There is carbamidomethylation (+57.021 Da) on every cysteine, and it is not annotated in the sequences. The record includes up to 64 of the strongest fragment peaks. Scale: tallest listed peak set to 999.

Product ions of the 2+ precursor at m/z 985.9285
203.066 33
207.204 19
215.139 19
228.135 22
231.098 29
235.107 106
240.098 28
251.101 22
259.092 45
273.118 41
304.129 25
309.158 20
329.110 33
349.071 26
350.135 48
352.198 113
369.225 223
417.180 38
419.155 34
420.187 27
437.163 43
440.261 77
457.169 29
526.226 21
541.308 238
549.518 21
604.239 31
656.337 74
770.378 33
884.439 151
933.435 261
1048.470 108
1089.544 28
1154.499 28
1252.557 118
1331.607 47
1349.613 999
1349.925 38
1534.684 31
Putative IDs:
  SDFSGQPGFDYNDTAPPR, 0.99
Modified residues: none | Molecular formula: C86H119N23O31 | Calculated mass: 1969.8442 Da | Cleavages seen: 12 of 17 | Organism: Leishmania mexicana | Precursor neutral mass: 1969.842 Da
Fragment ions: y3 (369.225), y4 (440.261), y5 (541.308), y6 (656.337), y7 (770.378), y8 (933.435), y9 (1048.470), y11 (1252.557), y12 (1349.613), y14 (1534.684), b2 (203.066), b3 (350.135), b4 (437.163), y3-NH3 (352.198), y12-H2O (1331.607), b4-H2O (419.155), b6-H2O (604.239), internal-FS (235.107), internal-SGQ (273.118), internal-PGFD (417.180), internal-FSGQ (420.187)

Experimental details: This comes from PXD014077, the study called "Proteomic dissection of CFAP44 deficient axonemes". The sample was sourced from Leishmania mexicana MHOM/GT/2001/U1103. Sample conditions: strain: MHOM/GT/2001/U1103 Cas9 T7; material: flagellar skeletons (axonemes) of promastigotes; genotype: parental (Cas9 T7); extract: detergent- and salt-insoluble flagellar skeleton fraction. The sample was digested using trypsin. The fragmentation method was HCD, and the measurements were made on Q Exactive.